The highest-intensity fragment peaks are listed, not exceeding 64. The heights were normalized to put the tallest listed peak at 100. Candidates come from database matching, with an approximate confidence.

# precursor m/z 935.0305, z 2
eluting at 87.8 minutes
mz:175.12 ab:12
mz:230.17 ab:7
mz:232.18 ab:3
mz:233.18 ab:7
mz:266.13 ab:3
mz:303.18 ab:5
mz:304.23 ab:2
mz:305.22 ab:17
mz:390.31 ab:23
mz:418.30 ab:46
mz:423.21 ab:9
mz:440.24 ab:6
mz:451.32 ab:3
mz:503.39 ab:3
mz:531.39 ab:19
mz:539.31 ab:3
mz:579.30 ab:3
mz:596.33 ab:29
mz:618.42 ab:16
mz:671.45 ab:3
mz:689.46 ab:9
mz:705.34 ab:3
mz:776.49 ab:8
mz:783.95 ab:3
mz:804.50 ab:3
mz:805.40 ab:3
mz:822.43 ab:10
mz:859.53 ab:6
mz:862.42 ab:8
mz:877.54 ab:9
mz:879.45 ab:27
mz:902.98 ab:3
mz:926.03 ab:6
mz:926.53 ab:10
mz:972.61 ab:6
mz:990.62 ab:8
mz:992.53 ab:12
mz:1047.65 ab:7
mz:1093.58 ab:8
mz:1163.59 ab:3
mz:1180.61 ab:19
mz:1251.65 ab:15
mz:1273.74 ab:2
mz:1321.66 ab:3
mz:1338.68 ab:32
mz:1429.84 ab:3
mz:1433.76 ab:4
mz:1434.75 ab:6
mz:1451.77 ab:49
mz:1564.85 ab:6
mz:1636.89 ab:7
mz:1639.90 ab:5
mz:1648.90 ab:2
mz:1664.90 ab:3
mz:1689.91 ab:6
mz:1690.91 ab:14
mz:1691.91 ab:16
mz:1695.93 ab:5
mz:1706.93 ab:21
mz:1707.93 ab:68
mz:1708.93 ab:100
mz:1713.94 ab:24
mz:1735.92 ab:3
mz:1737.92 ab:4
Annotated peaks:
y1 175.12
y2 303.18
y3 440.24
y4 539.31
y5 596.33
y7 822.43
y8 879.45
y9 992.53
y10 1093.58
y11 1180.61
y12 1251.65
y13 1338.68
y14 1451.77
b1 418.30
b2 531.39
b3 618.42
b4 689.46
b5 776.49
b6 877.54
b7 990.62
b8 1047.65
b10 1273.74
b12 1429.84
b13²⁺ 783.95
y3-NH3 423.21
y5-NH3 579.30
y7-NH3 805.40
y8-NH3 862.42
y11-NH3 1163.59
y13-NH3 1321.66
y14-H2O 1433.76
y14-NH3 1434.75
b4-H2O 671.45
b6-H2O 859.53
b7-H2O 972.61
a1 390.31
a2 503.39
parent-H2O²⁺ 926.03
parent-NH3²⁺ 926.53
HQ internal 266.13
whole tag 305.22
Match: [+304.2071]-ILSASTIGPEGVHQR (confidence 90%)
Modified residues: a TMTpro tag on the N-terminus
Elemental formula: C75[13C]7H138N22[15N]2O25
Monoisotopic mass: 1868.0441 Da
Mass error: +1.3 ppm
Share of listed intensity explained: 60%
Bonds covered: 13 of 14
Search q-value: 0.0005
Species: Mus musculus
Precursor neutral mass: 1868.046 Da
Residues the ladder does not order: P9-E10

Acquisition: Species of origin: Mus musculus. The study examines how protein solubility changes in the mouse hippocampus during aging, profiling soluble and insoluble protein fractions. Samples from different ages and fractions were labelled with 18-plex TMT, pooled, and fractionated by basic pH reverse phase chromatography, so each run holds all conditions. The sample: run type: fraction series; material: hippocampus; fraction: 6. The protein sample was treated with trypsin for digestion. MS/MS on Orbitrap Exploris 480, fragmentation by HCD.